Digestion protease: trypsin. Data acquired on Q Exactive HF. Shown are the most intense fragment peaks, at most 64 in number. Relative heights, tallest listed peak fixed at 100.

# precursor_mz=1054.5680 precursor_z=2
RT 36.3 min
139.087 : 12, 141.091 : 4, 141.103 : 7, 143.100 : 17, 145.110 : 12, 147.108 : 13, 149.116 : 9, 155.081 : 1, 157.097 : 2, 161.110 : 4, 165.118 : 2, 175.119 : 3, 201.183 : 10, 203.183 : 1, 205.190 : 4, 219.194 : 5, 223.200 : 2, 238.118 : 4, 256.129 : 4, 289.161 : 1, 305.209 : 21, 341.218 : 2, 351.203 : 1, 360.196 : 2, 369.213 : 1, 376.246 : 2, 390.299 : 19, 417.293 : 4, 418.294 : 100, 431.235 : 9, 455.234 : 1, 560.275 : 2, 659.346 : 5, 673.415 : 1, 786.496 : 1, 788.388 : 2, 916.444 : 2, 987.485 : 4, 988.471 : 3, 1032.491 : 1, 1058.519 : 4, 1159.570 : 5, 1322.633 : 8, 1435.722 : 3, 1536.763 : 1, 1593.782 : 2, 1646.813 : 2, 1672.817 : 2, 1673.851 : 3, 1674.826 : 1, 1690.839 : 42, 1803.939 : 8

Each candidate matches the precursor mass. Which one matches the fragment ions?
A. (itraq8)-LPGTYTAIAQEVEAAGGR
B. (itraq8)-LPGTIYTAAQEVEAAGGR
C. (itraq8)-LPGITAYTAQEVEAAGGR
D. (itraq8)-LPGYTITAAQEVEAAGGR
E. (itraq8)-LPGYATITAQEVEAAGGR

Pick B, (itraq8)-LPGTIYTAAQEVEAAGGR.

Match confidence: 99%
What each peak is:
PG internal: 155.081
y1: 175.119
PGT-H2O internal: 238.118
PGT internal: 256.129
y3: 289.161
intact tag: 305.209
y4: 360.196
PGTI internal: 369.213
a1: 390.299
b1: 418.294
y5: 431.235
y6: 560.275
y7: 659.346
b4: 673.415
b5: 786.496
y8: 788.388
y9: 916.444
y10: 987.485
y11: 1058.519
y12: 1159.570
y13: 1322.633
y14: 1435.722
y15: 1536.763
y16: 1593.782
y17-H2O: 1672.817
y17: 1690.839